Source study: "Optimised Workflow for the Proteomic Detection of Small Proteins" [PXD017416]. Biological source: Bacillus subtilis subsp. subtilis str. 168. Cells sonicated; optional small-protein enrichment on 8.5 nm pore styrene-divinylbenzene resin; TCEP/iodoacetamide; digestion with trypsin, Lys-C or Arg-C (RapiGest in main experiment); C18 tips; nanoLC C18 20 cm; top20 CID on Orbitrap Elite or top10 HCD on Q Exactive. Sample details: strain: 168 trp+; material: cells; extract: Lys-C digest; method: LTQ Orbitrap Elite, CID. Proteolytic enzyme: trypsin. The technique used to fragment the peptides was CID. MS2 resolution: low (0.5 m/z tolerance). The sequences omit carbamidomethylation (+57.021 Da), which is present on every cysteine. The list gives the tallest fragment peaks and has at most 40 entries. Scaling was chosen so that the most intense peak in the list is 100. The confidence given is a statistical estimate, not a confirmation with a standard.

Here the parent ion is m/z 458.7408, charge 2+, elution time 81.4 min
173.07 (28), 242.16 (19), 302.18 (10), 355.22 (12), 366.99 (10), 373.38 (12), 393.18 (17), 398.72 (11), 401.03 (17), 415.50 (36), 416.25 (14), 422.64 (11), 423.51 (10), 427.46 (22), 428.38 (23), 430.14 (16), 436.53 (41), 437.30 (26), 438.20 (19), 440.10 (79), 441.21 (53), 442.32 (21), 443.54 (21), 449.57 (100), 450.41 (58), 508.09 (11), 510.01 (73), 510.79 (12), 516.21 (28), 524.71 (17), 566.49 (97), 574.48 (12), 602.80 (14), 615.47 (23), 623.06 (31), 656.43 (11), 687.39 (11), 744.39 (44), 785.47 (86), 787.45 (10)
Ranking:
1) TAEAEPK[Carbamyl]K | 0.90
Formula: C38H65N11O15
Calculated monoisotopic mass: 915.4662 Da
Mass error: +1.0 ppm
Explained intensity: 22%
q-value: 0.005
From protein: Uncharacterized ABC transporter ATP-binding protein YfmR (yfmR, O06476)
Residues whose order the peaks leave open: T1-A2, A4-E5, P6-K8
Peak annotations:
mz,ion
415.50,y3
615.47,y5
744.39,y6
173.07,b2
302.18,b3
355.22,b4-H2O
449.57,p-H2O++